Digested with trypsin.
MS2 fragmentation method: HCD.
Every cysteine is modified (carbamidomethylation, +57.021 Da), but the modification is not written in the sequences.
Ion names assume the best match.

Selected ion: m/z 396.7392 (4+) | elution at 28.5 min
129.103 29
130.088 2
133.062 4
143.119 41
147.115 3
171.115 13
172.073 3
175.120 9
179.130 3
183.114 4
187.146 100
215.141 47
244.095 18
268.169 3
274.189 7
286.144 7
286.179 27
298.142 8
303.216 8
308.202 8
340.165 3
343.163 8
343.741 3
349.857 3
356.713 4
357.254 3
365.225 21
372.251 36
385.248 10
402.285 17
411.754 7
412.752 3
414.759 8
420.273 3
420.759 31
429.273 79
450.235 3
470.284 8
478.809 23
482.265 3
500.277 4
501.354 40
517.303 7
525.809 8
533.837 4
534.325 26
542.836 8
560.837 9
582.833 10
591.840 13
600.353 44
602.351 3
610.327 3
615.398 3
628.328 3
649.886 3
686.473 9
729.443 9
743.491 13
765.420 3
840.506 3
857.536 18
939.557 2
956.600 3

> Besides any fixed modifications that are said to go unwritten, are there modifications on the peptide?
Negative.

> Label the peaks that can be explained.
147.115  y1 +K
303.216  y2 +R
402.285  y3 +V
501.354  y4 +V
686.473  y6 +GK
343.741  y6++
743.491  y7 +G
372.251  y7++
857.536  y8 +N
429.273  y8++
956.600  y9 +V
478.809  y9++
542.836  y10++ +Q
600.353  y11++ +D
649.886  y12++ +V
215.141  b2 +TL
286.179  b3 +A
385.248  b4 +V
500.277  b5 +D
628.328  b6 +Q
129.103  y1-H2O
130.088  y1-NH3
840.506  y8-NH3
420.759  y8-NH3++
534.325  y10-NH3++
591.840  y11-NH3++
268.169  b3-H2O
482.265  b5-H2O
610.327  b6-H2O
582.833  b12-H2O++
187.146  a2
357.254  a4
143.119  int. AV-CO
171.115  int. AV
172.073  int. NG
244.095  int. DQ
286.144  int. AVD
343.163  int. VDQ

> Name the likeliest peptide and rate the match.
TLAVDQVNGGKVVRK (high)

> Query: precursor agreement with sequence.
By calculation the m/z is 396.7361, which means an error of +7.7 ppm.

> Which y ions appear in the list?
y1, y2, y3, y4, y6, y7, y8, y9, y10, y11 and y12.

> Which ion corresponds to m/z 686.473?
That's y6 at m/z 686.473, in other words the last 6 residues (GKVVRK), charge 1+.